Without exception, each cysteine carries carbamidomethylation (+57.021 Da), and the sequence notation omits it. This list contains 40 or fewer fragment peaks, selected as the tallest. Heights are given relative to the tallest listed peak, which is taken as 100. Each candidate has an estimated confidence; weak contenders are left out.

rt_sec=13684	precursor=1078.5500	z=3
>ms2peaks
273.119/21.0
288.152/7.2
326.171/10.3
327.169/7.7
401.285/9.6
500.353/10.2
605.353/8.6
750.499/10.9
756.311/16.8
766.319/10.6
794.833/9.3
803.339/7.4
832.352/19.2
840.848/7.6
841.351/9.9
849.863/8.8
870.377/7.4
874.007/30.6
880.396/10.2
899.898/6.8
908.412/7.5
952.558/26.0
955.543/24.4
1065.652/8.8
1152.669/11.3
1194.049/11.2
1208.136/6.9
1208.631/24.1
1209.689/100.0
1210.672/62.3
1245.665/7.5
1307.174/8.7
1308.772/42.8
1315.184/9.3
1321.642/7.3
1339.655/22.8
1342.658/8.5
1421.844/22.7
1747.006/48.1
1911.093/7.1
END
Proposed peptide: SLSGQMDVDENFYPDLLVGSLSDHIVLLR via the M+1 peak
Certainty: probable
Chemical formula: C143H226N36O47S
Monoisotopic mass: 3231.6122 Da
Bond coverage: 14 of 28
Protein's organism: Homo sapiens
Precursor neutral mass: 3232.628 Da (M+1 peak)
Matched peaks: [(273.119, "SGQ internal"), (288.152, "b3"), (326.171, "PDL internal"), (327.169, "b4-H2O"), (401.285, "y3"), (500.353, "y4"), (605.353, "y11^2"), (750.499, "y6"), (874.007, "y16^2"), (952.558, "y8"), (955.543, "y17^2"), (1065.652, "y9"), (1152.669, "y10"), (1208.136, "y21^2"), (1208.631, "y21^2+i"), (1209.689, "y11"), (1308.772, "y12"), (1315.184, "y23^2"), (1421.844, "y13"), (1747.006, "y16")]

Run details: Organism: Homo sapiens. Fragmentation | HCD.